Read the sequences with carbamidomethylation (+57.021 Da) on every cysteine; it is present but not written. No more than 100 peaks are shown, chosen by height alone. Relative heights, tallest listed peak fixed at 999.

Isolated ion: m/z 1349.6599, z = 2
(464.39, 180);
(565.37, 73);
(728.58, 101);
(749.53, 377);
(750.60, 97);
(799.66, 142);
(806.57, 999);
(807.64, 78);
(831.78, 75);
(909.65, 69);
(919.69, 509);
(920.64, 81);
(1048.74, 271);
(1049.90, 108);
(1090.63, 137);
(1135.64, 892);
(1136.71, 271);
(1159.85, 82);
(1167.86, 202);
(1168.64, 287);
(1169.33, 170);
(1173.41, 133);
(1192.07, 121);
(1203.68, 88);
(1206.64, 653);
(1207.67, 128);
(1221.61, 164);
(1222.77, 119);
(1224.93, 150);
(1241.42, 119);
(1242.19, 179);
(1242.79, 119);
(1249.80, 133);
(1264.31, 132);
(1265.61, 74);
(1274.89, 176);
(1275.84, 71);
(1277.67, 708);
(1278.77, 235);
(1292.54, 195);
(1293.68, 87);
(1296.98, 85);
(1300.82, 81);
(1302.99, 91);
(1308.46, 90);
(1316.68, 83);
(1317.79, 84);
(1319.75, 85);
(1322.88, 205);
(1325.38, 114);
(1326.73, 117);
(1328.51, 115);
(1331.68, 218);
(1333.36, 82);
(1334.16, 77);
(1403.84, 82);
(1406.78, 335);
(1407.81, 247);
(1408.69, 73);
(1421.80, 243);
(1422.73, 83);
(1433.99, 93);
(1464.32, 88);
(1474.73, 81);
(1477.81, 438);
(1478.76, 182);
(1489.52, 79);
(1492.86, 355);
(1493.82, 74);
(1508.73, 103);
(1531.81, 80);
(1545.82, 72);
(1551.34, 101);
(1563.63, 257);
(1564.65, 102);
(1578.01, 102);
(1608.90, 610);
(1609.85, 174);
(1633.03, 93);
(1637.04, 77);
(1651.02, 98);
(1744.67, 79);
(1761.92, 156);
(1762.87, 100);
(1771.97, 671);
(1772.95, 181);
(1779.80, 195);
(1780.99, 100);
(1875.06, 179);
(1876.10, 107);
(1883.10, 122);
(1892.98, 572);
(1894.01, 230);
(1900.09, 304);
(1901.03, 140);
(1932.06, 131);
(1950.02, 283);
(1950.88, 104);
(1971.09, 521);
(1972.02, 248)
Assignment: VTN(deam)GELLAQYMAEAASELGPSTPYGK - fairly confident, 95%
Molecular formula: C118H184N28O42S | Mass error: +7.7 ppm | Intensity explained: 72% | Organism: Mus musculus | Observed mass: 2697.305 Da | Residues whose order the peaks leave open: V1-T2, N3-L7, P20-S21, P23-K26
Peak annotations:
- y4+, 464.39
- y5+, 565.37
- b7+, 728.58
- y7+, 749.53
- y7+ iso1, 750.60
- b8+, 799.66
- y8+, 806.57
- y8+ iso1, 807.64
- b9-H2O+, 909.65
- y9+, 919.69
- y9+ iso1, 920.64
- y10+, 1048.74
- y10+ iso1, 1049.90
- b10+, 1090.63
- y11+, 1135.64
- y11+ iso1, 1136.71
- b11-H2O+, 1203.68
- y12+, 1206.64
- y12+ iso1, 1207.67
- b11+, 1221.61
- b11+ iso1, 1222.77
- y24++, 1249.80
- y13+, 1277.67
- y13+ iso1, 1278.77
- b13-H2O+, 1403.84
- y14+, 1406.78
- y14+ iso1, 1407.81
- b13+, 1421.80
- b13+ iso1, 1422.73
- b14-H2O+, 1474.73
- y15+, 1477.81
- y15+ iso1, 1478.76
- b14+, 1492.86
- b14+ iso1, 1493.82
- b15-H2O+, 1545.82
- y16+, 1608.90
- y16+ iso1, 1609.85
- b16+, 1651.02
- b17-H2O+, 1761.92
- y17+, 1771.97
- y17+ iso1, 1772.95
- b17+, 1779.80
- b17+ iso1, 1780.99
- b18-H2O+, 1875.06
- b18-H2O+ iso1, 1876.10
- b18+, 1892.98
- b18+ iso1, 1894.01
- y18+, 1900.09
- y18+ iso1, 1901.03
- b19-H2O+, 1932.06
- b19+, 1950.02
- b19+ iso1, 1950.88
- y19+, 1971.09
- y19+ iso1, 1972.02

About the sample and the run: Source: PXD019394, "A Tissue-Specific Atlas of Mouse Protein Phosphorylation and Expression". Sample source (organism): Mus musculus. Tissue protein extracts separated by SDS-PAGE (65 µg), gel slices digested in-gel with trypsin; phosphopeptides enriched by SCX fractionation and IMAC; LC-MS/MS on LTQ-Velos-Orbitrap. Sample conditions: run type: fraction series; material: brain; extract: whole proteome, in-gel tryptic digest; fraction: 7. Protein cleavage by trypsin. Fragmentation mode: CID. Fragment tolerance: 0.5 m/z.